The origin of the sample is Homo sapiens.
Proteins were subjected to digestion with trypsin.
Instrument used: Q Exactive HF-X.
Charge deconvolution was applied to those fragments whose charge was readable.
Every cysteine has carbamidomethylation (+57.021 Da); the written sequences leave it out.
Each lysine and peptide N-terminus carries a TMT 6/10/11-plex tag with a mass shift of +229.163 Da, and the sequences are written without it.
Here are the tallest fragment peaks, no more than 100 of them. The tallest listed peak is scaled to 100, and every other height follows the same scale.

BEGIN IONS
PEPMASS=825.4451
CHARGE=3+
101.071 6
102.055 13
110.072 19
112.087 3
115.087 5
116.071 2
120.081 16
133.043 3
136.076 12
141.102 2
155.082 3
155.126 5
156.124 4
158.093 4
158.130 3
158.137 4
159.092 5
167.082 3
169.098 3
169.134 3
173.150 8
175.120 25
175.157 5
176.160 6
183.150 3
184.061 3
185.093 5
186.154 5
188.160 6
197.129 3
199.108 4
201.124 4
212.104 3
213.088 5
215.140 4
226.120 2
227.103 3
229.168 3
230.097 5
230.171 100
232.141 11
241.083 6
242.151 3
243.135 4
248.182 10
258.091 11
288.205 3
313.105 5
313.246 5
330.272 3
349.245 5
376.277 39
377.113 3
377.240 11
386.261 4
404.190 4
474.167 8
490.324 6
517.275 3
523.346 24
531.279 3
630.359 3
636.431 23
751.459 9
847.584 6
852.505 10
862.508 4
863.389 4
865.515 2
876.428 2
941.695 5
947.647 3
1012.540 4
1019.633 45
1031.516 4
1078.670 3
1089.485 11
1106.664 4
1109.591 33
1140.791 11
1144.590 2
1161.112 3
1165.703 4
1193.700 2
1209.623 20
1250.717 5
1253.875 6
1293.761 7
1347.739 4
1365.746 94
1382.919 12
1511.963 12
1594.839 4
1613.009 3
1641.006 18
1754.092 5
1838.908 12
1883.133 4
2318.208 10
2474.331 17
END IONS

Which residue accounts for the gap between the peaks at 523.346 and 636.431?
Measured gap 113.085 versus residue mass 113.084: a match to leucine or isoleucine (L/I).

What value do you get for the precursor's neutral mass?
Mass (neutral) 2473.313 Da, computed as (m/z − 1.00728) × 3.

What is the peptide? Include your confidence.
FLKGDSSGDPCTDLFK
Posterior probability: 0.99
Alternatives: -

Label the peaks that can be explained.
tag ion 230.171
b9 1365.746
b5 1019.633
y1 376.277
y7 1109.591
y2 523.346
y3 636.431
parent 2474.331
imm(F) 120.081
b13 1838.908
b1 377.240
y5 852.505
y4 751.459
DPCT internal 474.167
b3 847.584
b2 490.324
a1 349.245
b8 1250.717
y6 1012.540
b9-H2O 1347.739
a7 1165.703
b6 1106.664
CTD internal 377.113
imm(C(cam)) 133.043
a6 1078.670
b7 1193.700

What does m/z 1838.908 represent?
That's b13 at m/z 1838.908, in other words the first 13 residues (FLKGDSSGDPCTD), charge 1+.

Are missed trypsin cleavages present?
Number missed: 1, directly after K3.